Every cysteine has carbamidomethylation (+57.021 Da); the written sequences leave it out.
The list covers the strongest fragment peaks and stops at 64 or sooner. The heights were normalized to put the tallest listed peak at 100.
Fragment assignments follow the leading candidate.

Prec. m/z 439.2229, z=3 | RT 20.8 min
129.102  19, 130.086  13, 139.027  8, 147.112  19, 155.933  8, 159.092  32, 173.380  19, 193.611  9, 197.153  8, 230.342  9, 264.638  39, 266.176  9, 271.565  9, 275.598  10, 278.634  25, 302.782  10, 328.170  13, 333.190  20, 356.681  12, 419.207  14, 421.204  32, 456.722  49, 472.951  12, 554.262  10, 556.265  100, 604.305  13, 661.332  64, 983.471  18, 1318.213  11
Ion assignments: b4 (556.265) | y6 (661.332) | b8^2 (456.722) | b7^2 (421.204) | imm W (159.092) | b4^2 (278.634) | y2 (333.190) | y1 (147.112) | y1-H2O (129.102) | b9 (983.471) | b3 (419.207) | y1-NH3 (130.086) | b5^2 (328.170) | y5 (604.305) | b6^2 (356.681)
Hits:
* FRDHVGEAAWK | 99%
Elemental formula: C60H86N18O16
Backbone bonds with an ion: 8 of 10
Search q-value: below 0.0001
Protein's organism: Ferrimicrobium acidiphilum
Observed mass: 1314.647 Da

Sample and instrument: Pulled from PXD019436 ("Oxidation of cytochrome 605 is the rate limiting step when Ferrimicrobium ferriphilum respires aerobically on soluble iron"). Derived from Ferrimicrobium acidiphilum DSM 19497. Conditions of this sample: strain: DSM 19497; material: cells. Enzyme: trypsin. Spectra were recorded on Orbitrap Fusion using HCD fragmentation.